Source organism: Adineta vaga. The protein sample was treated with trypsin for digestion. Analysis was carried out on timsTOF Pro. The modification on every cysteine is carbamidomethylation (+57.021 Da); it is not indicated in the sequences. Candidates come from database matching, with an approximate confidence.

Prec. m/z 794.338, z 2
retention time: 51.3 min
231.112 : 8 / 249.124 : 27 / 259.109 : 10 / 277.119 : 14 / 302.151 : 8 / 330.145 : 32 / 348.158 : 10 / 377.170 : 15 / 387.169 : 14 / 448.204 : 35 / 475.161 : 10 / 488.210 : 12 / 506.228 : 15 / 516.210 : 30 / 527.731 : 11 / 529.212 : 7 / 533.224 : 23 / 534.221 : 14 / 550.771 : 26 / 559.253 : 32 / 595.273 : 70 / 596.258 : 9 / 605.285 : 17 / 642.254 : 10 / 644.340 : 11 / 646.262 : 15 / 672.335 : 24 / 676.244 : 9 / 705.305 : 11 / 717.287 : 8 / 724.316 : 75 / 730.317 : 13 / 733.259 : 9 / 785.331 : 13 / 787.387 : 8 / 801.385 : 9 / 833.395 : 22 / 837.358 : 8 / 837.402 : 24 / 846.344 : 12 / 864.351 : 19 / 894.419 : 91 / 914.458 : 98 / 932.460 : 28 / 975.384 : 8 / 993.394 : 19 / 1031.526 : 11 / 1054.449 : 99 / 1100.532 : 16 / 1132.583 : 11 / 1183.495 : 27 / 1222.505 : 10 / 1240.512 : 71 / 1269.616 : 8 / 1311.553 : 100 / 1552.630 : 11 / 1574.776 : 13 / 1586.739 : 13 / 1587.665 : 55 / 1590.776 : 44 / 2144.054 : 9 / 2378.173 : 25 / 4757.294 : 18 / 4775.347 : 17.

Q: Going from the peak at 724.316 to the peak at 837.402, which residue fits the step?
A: Taking the difference yields 113.086, in agreement with leucine or isoleucine (L/I), residue mass 113.084.

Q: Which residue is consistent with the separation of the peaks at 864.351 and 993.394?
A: They sit 129.043 apart, and that matches glutamate (E) (residue mass 129.043).

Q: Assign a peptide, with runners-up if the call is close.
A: EFAGECGIEFADDK
Confidence: very high

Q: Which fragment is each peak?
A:
- y3, 377.170
- y4, 448.204
- y5, 595.273
- y6, 724.316
- y7, 837.402
- y8, 894.419
- y9, 1054.449
- y9^2, 527.731
- y10, 1183.495
- y11, 1240.512
- y12, 1311.553
- b2, 277.119
- b3, 348.158
- b5, 534.221
- b8, 864.351
- b9, 993.394
- y11-18, 1222.505
- b2-18, 259.109
- b3-18, 330.145
- b4-18, 387.169
- b5-18, 516.210
- b6-18, 676.244
- b7-18, 733.259
- b8-18, 846.344
- b9-18, 975.384
- a2, 249.124
- a5, 506.228
- parent-18^2, 785.331
- parent, 1587.665

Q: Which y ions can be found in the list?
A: y3, y4, y5, y6, y7, y8, y9, y10, y11 and y12.

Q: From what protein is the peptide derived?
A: Dolichyl-diphosphooligosaccharide--protein glycosyltransferase 48 kDa subunit (EDS130_LOCUS1142, A0A813S802, Adineta ricciae), residues 124 to 137 (other genes whose proteins hold it: 9).

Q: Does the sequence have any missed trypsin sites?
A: None were missed.

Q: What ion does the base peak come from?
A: That peak, m/z 1311.553, is y12: the last 12 residues (AGECGIEFADDK), charge 1+.